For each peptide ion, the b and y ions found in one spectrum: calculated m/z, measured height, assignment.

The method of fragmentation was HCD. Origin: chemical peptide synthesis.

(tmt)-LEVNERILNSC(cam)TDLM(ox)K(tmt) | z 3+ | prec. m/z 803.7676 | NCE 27
343.254	15	b1
376.276	18	y1
426.739	1	y5++
472.297	18	b2
485.780	11	b6++
506.754	2	y6++
523.311	10	y2
542.322	5	b7++
571.365	6	b3
598.864	5	b8++
636.395	38	y3
655.885	8	b9++
685.408	6	b4
699.401	4	b10++
751.422	7	y4
779.416	10	b11++
798.426	100	y11++
814.451	10	b5
829.940	6	b12++
852.470	5	y5
862.947	2	y12++
887.454	71	b13++
943.996	7	b14++
969.503	9	y14++
1017.513	4	b15++
1034.024	10	y15++
1099.532	3	y7
1213.575	3	y8

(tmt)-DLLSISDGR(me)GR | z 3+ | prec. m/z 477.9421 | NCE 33
175.119	3	y1
230.143	100	y4++
232.140	3	y2
287.656	6	y5++
331.172	3	y6++
345.197	7	b1
387.714	3	y7++
431.230	3	y8++
458.281	13	b2
459.279	7	y4
487.773	3	y9++
544.315	12	y10++
571.365	12	b3
574.306	1	y5
600.843	1	b9++
629.354	3	b10++
658.397	19	b4
661.338	2	y6
771.481	3	b5
858.513	1	b6
973.540	13	b7
974.538	6	y9

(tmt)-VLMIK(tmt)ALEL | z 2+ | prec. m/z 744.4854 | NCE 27
261.145	1	y2
329.239	30	b1
442.323	16	b2
522.356	20	b5++
557.875	22	b6++
573.363	11	b3
614.417	70	b7++
678.938	100	b8++
686.447	9	b4
802.524	9	y5
915.608	7	y6
1046.648	9	y7
1159.732	15	y8

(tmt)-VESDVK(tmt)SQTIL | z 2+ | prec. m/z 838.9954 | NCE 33
329.239	28	b1
458.281	23	b2
545.313	5	b3
558.837	22	b6++
602.353	15	b7++
660.340	43	b4
666.382	50	b8++
716.906	100	b9++
773.448	68	b10++
918.582	8	y6
1017.651	16	y7
1116.667	2	b6
1132.677	3	y8
1203.698	2	b7
1219.710	8	y9
1331.757	1	b8
1348.752	10	y10

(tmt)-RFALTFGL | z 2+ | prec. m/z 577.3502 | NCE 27
132.102	18	y1
189.123	43	y2
336.192	31	y3
359.234	13	b4++
386.271	9	b1
409.758	40	b5++
437.239	8	y4
483.292	79	b6++
511.803	100	b7++
550.324	5	y5
604.377	9	b3
717.461	18	b4
818.509	27	b5
965.577	17	b6
1022.598	7	b7

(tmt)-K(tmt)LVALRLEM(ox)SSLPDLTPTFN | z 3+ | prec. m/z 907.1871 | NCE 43
133.061	70	y1
280.129	100	y2
294.218	6	b1++
350.760	8	b2++
381.177	11	y3
400.294	12	b3++
435.812	14	b4++
478.230	56	y4
492.355	8	b5++
570.405	29	b6++
579.277	3	y5
587.428	36	b1
626.947	5	b7++
691.468	30	b8++
700.512	17	b2
764.986	5	b9++
799.581	18	b3
808.502	5	b10++
852.018	27	b11++
870.618	11	b4
908.560	15	b12++
1014.600	29	b14++
1071.142	3	b15++

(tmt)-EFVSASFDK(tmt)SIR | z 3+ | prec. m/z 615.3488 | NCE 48
175.119	77	y1
288.203	10	y2
359.213	100	b1
366.750	28	y4++
375.235	11	y3
506.281	86	b2
541.314	3	y7++
576.832	3	y8++
605.350	43	b3
620.348	6	y9++
669.883	2	y10++
692.382	31	b4
732.493	17	y4
763.419	13	b5
835.464	3	b11++
850.451	9	b6
1081.620	4	y7
1112.546	7	b8
1152.657	3	y8
1239.689	9	y9
1338.758	3	y10

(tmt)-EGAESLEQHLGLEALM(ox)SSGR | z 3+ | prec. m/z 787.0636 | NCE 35
175.119	65	y1
232.140	4	y2
319.172	5	y3
359.213	8	b1
406.204	8	y4
416.234	4	b2
487.271	10	b3
605.799	40	b9++
616.314	29	b4
643.830	4	y12++
662.341	13	b10++
666.324	4	y6
690.852	19	b11++
703.346	55	b5
737.361	10	y7
747.393	6	b12++
811.915	10	b13++
816.430	47	b6
847.433	8	b14++
866.404	8	y8
945.473	79	b7
979.488	5	y9
1036.509	38	y10
1073.531	100	b8
1149.593	14	y11
1286.652	3	y12
1414.711	9	y13

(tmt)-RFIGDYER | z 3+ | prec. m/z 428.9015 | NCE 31
175.119	38	y1
193.639	12	b1++
234.116	2	y3++
267.173	4	b2++
291.630	1	y4++
304.162	4	y2
323.716	2	b3++
352.226	2	b4++
386.271	1	b1
409.740	100	b5++
467.225	41	y3
491.271	19	b6++
533.340	2	b2
555.793	41	b7++
582.252	10	y4
639.273	44	y5
752.357	6	y6
818.472	2	b5
899.426	5	y7
981.536	1	b6

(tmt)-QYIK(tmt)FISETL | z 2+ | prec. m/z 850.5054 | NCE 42
132.102	5	y1
233.150	9	y2
358.229	100	b1
521.292	80	b2
569.855	57	b5++
626.397	23	b6++
634.376	47	b3
669.913	18	b7++
734.434	12	b8++
784.958	3	b9++
991.634	6	b4
1066.635	13	y7
1138.703	3	b5
1179.719	2	y8
1342.782	2	y9

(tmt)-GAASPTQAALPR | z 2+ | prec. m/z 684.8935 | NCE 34
175.119	25	y1
272.172	75	y2
287.192	50	b1
358.229	50	b2
429.266	75	b3
516.298	100	b4
842.457	25	b7
853.489	75	y8
913.494	50	b8
940.521	50	y9
984.531	100	b9
1011.558	50	y10
1097.615	50	b10